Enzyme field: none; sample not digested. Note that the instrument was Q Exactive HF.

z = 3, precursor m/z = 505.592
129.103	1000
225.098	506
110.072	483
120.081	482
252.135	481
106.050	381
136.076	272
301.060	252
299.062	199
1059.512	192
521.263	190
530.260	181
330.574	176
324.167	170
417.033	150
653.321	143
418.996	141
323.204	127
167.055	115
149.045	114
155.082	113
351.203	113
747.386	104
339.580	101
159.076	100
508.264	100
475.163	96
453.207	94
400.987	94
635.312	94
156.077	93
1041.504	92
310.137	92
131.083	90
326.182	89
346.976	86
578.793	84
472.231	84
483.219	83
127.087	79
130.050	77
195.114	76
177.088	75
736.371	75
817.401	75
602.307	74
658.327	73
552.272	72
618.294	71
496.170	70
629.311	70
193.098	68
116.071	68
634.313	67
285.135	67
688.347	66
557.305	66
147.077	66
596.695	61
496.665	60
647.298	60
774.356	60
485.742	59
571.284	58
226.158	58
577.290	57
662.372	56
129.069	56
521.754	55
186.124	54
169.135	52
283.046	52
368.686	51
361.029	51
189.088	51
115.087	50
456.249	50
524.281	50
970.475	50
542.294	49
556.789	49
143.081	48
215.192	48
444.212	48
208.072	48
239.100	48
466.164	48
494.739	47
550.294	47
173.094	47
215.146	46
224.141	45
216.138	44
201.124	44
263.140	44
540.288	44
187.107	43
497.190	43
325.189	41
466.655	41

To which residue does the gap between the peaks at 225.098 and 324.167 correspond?
The gap equals 99.069 and corresponds to valine (V), which has a residue mass of 99.068.

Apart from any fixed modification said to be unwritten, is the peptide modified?
The answer is no.

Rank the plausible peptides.
SHVEVTPHTAPPGVS
How sure: 0.99

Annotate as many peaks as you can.
106.050: y1, 110.072: H immonium, 187.107: y2-H2O, 225.098: b2, 252.135: int. PPG, 324.167: b3, 351.203: int. PPGV, 444.212: b8 2+, 453.207: b4, 456.249: y5, 485.742: b9-H2O 2+, 494.739: b9 2+, 521.263: b10-H2O 2+, 524.281: a5, 530.260: b10 2+, 552.272: b5, 578.793: b11 2+, 635.312: b6-H2O, 653.321: b6, 747.386: y8-H2O, 970.475: b9-H2O, 1041.504: b10-H2O, 1059.512: b10

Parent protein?
Lipopolysaccharide-responsive and beige-like anchor protein (LRBA, P50851), residues 1617 to 1631.